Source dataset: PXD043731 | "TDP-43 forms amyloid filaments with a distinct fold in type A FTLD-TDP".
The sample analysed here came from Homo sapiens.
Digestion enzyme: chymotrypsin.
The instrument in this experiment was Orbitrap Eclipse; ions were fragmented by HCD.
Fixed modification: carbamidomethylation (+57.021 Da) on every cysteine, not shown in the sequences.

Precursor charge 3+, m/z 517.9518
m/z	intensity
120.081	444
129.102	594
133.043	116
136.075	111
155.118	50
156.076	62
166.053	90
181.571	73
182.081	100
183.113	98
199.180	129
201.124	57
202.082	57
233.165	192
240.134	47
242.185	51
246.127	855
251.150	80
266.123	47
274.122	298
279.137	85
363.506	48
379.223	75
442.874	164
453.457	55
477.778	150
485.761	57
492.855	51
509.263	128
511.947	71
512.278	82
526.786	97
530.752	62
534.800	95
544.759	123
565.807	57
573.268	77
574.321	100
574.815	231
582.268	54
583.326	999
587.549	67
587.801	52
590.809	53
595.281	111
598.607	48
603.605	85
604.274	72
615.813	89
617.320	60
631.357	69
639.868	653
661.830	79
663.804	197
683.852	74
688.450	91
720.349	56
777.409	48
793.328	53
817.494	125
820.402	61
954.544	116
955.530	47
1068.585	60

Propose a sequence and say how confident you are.
1) CIIPNHEKRSGKL (confidence 99%)

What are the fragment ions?
y6+ (688.450), y7+ (817.494), y8+ (954.544), y8++ (477.778), y9+ (1068.585), y9++ (534.800), y10++ (583.326), y11++ (639.868), b2+ (274.122), y2-H2O+ (242.185), y10-H2O++ (574.321), y10-NH3++ (574.815), y11-NH3++ (631.357), a1+ (133.043), a2+ (246.127), parent-H2O+++ (511.947), parent-NH3+++ (512.278)

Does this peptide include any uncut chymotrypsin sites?
No missed sites.

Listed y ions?
y6, y7, y8, y9, y10 and y11.